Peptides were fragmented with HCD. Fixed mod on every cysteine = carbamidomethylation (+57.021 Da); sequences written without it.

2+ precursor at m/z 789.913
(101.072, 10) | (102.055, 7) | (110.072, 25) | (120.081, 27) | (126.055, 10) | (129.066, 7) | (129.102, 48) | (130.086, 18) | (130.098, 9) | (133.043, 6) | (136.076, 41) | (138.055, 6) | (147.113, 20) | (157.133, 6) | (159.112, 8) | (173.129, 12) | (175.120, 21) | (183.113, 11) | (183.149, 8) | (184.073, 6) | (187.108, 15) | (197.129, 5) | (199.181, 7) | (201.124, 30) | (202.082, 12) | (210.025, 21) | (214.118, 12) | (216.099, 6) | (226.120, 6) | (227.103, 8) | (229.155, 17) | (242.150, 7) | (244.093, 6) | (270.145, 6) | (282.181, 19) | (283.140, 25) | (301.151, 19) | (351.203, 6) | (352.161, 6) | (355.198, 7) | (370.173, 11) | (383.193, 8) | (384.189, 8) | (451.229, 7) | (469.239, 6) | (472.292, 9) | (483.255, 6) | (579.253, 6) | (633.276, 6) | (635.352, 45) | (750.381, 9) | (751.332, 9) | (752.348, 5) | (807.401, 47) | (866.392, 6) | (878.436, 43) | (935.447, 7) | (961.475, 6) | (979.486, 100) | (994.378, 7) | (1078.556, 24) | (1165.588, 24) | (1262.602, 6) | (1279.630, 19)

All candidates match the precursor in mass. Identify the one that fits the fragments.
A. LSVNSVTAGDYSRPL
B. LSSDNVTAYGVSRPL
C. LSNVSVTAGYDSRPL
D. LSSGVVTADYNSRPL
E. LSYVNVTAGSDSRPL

LSVNSVTAGDYSRPL, candidate A. Matches (b and y ions) = 11 for A, 3 for B, 9 for C, 4 for D and 3 for E.

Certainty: high, 99%
Ion assignments: y9 = 979.486, y7 = 807.401, y5 = 635.352, y8 = 878.436, imm. Y = 136.076, b2 = 201.124, int SVN-H2O = 283.140, y10 = 1078.556, y11 = 1165.588, int SVN = 301.151, b3-H2O = 282.181, y12 = 1279.630, y2 = 229.155, int SV = 187.108, int NS = 202.082, int VN = 214.118, a2 = 173.129, b2-H2O = 183.113, int AG-CO = 101.072, y6 = 750.381, y4 = 472.292, int SV-CO = 159.112, int AG = 129.066, int AGD = 244.093, int NS-H2O = 184.073, b5-H2O = 483.255, y12-NH3 = 1262.602, y9-H2O = 961.475